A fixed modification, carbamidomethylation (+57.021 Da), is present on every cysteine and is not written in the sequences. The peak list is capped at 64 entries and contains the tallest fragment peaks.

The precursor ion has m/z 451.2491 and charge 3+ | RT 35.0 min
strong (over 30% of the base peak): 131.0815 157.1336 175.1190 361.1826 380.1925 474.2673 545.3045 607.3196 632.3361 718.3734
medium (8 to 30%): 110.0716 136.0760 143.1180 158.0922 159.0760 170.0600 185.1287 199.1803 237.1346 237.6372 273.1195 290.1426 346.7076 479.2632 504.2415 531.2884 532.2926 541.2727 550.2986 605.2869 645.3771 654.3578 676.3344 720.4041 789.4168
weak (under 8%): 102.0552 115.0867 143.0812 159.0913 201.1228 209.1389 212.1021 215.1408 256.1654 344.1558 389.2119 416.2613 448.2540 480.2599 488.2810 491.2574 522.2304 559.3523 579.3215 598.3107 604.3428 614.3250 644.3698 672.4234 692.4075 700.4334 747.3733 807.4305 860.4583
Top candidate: LEHVAGISALADR
ID confidence: 99%
Modifications: none; Elemental formula: C58H98N18O19; Monoisotopic mass: 1350.7256 Da; Precursor mass error: -0.1 ppm; Share of listed intensity explained: 70%; Protein match: Uncharacterized protein (FRAAL1240, Q0RRB9); Residues: 386-398; Protein's organism: Frankia alni
Ion assignments: 175.1190 (y1+) | 290.1426 (y2+) | 361.1826 (y3+) | 474.2673 (y4+) | 237.6372 (y4++) | 545.3045 (y5+) | 632.3361 (y6+) | 380.1925 (b3+) | 479.2632 (b4+) | 550.2986 (b5+) | 607.3196 (b6+) | 720.4041 (b7+) | 807.4305 (b8+) | 158.0922 (y1-NH3+) | 273.1195 (y2-NH3+) | 344.1558 (y3-NH3+) | 614.3250 (y6-H2O+) | 532.2926 (b5-H2O+) | 860.4583 (b9-H2O+) | 215.1408 (a2+) | 579.3215 (a6+) | 692.4075 (a7+) | 131.0815 (int SA-CO) | 157.1336 (int AL-CO) | 159.0760 (int SA) | 185.1287 (int AL) | 201.1228 (int IS) | 209.1389 (int HV-CO) | 237.1346 (int HV) | 256.1654 (int ALA) | 102.0552 (immonium E) | 110.0716 (immonium H)

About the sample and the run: This one is from Frankia alni ACN14a. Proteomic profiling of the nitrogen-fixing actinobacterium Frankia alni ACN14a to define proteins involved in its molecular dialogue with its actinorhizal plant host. Sample conditions: strain: ACN14a. For digestion, trypsin was used. MS used: Q Exactive.